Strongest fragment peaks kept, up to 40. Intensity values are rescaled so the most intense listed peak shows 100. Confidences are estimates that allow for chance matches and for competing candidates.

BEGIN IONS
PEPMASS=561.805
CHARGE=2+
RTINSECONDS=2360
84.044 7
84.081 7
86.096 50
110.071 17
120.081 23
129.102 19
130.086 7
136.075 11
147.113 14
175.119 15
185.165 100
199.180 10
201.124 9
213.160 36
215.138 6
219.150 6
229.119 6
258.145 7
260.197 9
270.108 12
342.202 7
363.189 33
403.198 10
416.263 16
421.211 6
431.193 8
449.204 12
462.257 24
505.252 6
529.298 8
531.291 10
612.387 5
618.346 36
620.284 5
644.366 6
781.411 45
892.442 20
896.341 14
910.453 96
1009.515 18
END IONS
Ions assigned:
y1 +K 147.113
y3 +SE 363.189
y4 +V 462.257
y6 +GV 618.346
y7 +Y 781.411
y8 +E 910.453
y9 +V 1009.515
b2 +LV 213.160
b3 +E 342.202
y1-H2O 129.102
y1-NH3 130.086
y2-H2O 258.145
y8-H2O 892.442
a2 185.165
int(VE-CO) 201.124
int(VE) 229.119
int(VEYG) 449.204
imm(E-H2O) 84.044
imm(K-NH3) 84.081
imm(L/I) 86.096
imm(Y) 136.075
Ranking: {"LVEYGVVSEK": 0.99}
PTMs: none; Formula: C51H83N11O17; Monoisotopic mass: 1121.5968 Da; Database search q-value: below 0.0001; Protein match: Lysine decarboxylase family protein (TGME49_236570, S8G4S4); Protein's organism: Toxoplasma gondii; Precursor neutral mass: 1121.595 Da; Stretches of unproven order: G5-V6, S8-E9

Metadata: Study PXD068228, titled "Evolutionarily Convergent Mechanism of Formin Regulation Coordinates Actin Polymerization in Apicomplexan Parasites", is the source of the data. Organism of origin: Toxoplasma gondii ME49. The sample: strain: ME49; extract: in-gel tryptic digest. Proteolysis was carried out with trypsin. Recorded on Orbitrap Eclipse.